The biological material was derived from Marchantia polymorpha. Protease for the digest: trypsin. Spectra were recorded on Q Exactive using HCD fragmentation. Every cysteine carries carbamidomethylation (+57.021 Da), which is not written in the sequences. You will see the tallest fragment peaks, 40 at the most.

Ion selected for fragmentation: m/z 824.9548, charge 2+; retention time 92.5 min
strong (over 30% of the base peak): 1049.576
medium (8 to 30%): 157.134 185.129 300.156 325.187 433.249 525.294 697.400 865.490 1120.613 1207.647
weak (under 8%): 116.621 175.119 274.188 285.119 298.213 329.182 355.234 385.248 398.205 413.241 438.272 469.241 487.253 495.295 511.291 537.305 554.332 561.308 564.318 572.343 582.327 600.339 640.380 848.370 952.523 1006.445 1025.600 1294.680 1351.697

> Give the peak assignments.
157.134: a2, 175.119: y1, 185.129: b2, 298.213: b3, 355.234: b4, 433.249: y9++, 511.291: b6-H2O, 525.294: y11++, 572.343: a7, 582.327: b7-H2O, 600.339: b7, 640.380: y6, 865.490: y9, 1049.576: y11, 1120.613: y12, 1207.647: y13, 1294.680: y14, 1351.697: y15

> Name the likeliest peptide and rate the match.
ALLGSSAPSPAGPPSALR (prob. 99%)

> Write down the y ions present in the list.
y1, y6, y9, y11, y12, y13, y14 and y15.

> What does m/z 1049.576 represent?
The peak at m/z 1049.576 is y11: the last 11 residues (PSPAGPPSALR), charge 1+.

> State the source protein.
MI domain-containing protein (AXG93_960s1220, A0A176VG49), residues 616 to 633.

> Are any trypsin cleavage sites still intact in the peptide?
There are none.